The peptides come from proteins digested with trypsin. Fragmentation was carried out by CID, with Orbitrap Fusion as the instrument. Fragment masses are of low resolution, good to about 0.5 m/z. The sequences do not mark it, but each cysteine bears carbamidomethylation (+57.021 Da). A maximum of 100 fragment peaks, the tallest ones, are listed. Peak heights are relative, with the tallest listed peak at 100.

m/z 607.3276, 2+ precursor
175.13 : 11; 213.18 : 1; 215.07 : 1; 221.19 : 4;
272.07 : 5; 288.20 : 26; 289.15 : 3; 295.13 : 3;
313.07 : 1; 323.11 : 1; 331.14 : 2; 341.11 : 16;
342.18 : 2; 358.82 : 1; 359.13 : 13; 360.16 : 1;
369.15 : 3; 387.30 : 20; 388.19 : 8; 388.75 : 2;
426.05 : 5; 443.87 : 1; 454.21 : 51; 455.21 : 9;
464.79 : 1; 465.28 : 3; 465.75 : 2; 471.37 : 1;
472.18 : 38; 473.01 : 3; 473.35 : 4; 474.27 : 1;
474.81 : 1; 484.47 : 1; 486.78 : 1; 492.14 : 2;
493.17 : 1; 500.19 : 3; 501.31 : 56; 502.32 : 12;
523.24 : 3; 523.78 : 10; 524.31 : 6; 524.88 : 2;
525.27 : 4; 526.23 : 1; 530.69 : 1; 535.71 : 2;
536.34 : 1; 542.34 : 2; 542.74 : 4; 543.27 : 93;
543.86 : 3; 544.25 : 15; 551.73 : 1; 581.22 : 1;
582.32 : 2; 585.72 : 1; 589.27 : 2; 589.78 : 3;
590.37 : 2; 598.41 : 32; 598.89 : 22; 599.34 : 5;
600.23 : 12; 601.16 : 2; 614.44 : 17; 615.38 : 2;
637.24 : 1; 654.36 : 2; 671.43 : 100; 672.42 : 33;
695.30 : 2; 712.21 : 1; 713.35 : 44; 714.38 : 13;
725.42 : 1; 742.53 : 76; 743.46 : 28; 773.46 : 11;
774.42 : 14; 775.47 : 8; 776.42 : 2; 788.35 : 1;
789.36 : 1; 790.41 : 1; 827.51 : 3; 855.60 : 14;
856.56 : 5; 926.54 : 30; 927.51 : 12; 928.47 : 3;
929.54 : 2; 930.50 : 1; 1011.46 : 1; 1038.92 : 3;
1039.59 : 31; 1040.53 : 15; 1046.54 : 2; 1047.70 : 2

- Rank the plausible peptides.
  * [+27.9949]-DAGSIAGLNVLR [90%]

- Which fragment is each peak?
  175.13 (y1), 288.20 (y2), 387.30 (y3), 501.31 (y4), 614.44 (y5), 671.43 (y6), 742.53 (y7), 855.60 (y8), 272.07 (b3), 359.13 (b4), 472.18 (b5), 543.27 (b6), 600.23 (b7), 713.35 (b8), 827.51 (b9), 926.54 (b10), 1039.59 (b11), 654.36 (y6-NH3), 341.11 (b4-H2O), 454.21 (b5-H2O), 331.14 (a4), 598.41 (parent-H2O^2+), 360.16 (b4 isotope), 455.21 (b5-H2O isotope), 473.01 (b5 isotope), 502.32 (y4 isotope), 601.16 (b7 isotope), 615.38 (y5 isotope), 672.42 (y6 isotope), 714.38 (b8 isotope), 743.46 (y7 isotope), 856.56 (y8 isotope), 927.51 (b10 isotope), 1040.53 (b11 isotope)

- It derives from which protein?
  Uncharacterized protein (AB1Y20_023726, A0AB34JG77), residues 167 to 178; number of other genes with the same peptide: 6.

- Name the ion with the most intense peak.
  m/z 671.43 is y6: the last 6 residues (GLNVLR), charge 1+.

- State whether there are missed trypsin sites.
  No missed cleavages.